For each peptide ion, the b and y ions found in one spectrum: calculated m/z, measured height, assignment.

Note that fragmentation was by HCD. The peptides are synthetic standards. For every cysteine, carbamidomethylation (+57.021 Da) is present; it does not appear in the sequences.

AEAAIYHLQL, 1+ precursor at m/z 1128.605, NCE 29
ion 201.087: 2 <b2>
ion 260.160: 3 <y2>
ion 272.124: 7 <b3>
ion 343.161: 24 <b4>
ion 373.245: 6 <y3>
ion 456.245: 23 <b5>
ion 510.303: 70 <y4>
ion 619.309: 22 <b6>
ion 673.367: 41 <y5>
ion 756.367: 100 <b7>
ion 786.451: 10 <y6>
ion 869.452: 91 <b8>
ion 928.525: 8 <y8>
ion 997.510: 60 <b9>

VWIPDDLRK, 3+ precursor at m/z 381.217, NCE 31
ion 147.113: 2 <y1>
ion 208.653: 6 <y3++>
ion 266.166: 4 <y4++>
ion 286.155: 19 <b2>
ion 303.214: 4 <y2>
ion 323.680: 2 <y5++>
ion 372.206: 100 <y6++>
ion 416.298: 48 <y3>
ion 428.748: 6 <y7++>
ion 531.325: 25 <y4>
ion 646.352: 34 <y5>
ion 743.405: 96 <y6>
ion 856.489: 1 <y7>

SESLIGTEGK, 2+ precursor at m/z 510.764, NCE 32
ion 147.113: 2 <y1>
ion 204.134: 20 <y2>
ion 217.082: 62 <b2>
ion 304.114: 30 <b3>
ion 333.177: 12 <y3>
ion 417.198: 8 <b4>
ion 434.225: 12 <y4>
ion 491.246: 90 <y5>
ion 604.330: 79 <y6>
ion 717.414: 28 <y7>
ion 804.446: 100 <y8>

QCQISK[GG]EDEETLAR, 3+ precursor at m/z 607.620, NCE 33
ion 175.119: 19 <y1>
ion 246.156: 26 <y2>
ion 289.096: 30 <b2>
ion 359.240: 23 <y3>
ion 417.155: 16 <b3>
ion 460.288: 62 <y4>
ion 530.239: 6 <b4>
ion 589.330: 70 <y5>
ion 602.794: 12 <y9++>
ion 617.271: 6 <b5>
ion 646.310: 19 <y10++>
ion 702.852: 6 <y11++>
ion 718.373: 61 <y6>
ion 833.400: 100 <y7>
ion 962.443: 83 <y8>
ion 1291.612: 12 <y10>

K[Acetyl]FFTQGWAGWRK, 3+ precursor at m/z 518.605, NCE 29
ion 147.113: 7 <y1>
ion 273.661: 7 <y4++>
ion 303.214: 4 <y2>
ion 309.180: 14 <y5++>
ion 318.181: 24 <b2>
ion 376.192: 2 <b6++>
ion 402.219: 6 <y6++>
ion 430.730: 8 <y7++>
ion 465.250: 12 <b3>
ion 494.759: 9 <y8++>
ion 545.283: 30 <y9++>
ion 546.315: 50 <y4>
ion 566.297: 7 <b4>
ion 617.352: 71 <y5>
ion 618.817: 100 <y10++>
ion 692.352: 39 <y11++>
ion 694.356: 2 <b5>
ion 751.377: 17 <b6>
ion 803.431: 12 <y6>
ion 860.453: 26 <y7>
ion 988.511: 7 <y8>
ion 1089.559: 2 <y9>